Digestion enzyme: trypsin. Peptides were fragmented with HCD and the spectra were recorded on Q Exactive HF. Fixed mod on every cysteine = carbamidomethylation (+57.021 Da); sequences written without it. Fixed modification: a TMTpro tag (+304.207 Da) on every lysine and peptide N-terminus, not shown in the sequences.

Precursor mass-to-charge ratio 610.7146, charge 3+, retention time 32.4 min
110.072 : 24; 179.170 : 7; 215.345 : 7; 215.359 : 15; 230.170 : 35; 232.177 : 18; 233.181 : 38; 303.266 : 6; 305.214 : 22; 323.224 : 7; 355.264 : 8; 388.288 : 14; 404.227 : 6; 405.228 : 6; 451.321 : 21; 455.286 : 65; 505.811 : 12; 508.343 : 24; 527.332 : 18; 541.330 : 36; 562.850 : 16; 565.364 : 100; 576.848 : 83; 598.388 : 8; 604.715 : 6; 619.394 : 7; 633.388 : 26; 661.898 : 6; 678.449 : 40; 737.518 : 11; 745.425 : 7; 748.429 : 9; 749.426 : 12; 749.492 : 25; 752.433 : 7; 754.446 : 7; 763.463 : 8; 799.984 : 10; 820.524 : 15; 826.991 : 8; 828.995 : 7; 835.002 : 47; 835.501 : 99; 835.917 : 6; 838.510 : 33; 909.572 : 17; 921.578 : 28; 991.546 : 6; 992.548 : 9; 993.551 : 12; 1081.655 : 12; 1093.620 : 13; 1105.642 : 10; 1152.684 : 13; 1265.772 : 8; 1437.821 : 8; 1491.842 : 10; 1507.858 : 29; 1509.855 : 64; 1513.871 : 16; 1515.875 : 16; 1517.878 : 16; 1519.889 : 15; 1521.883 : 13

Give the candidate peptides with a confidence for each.
1. KGDTAALGGK (prob. 0.99)

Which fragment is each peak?
intact tag 305.214, y1 451.321, b3 2+ 455.286, b4 2+ 505.811, y2 508.343, b5 2+ 541.330, y3 565.364, b6 2+ 576.848, parent-H2O 3+ 604.715, b7 2+ 633.388, b8 2+ 661.898, y4 678.449, b1 737.518, y5 749.492, y6 820.524, b3 909.572, y7 921.578, b5 1081.655, y9 1093.620, b6 1152.684, b7 1265.772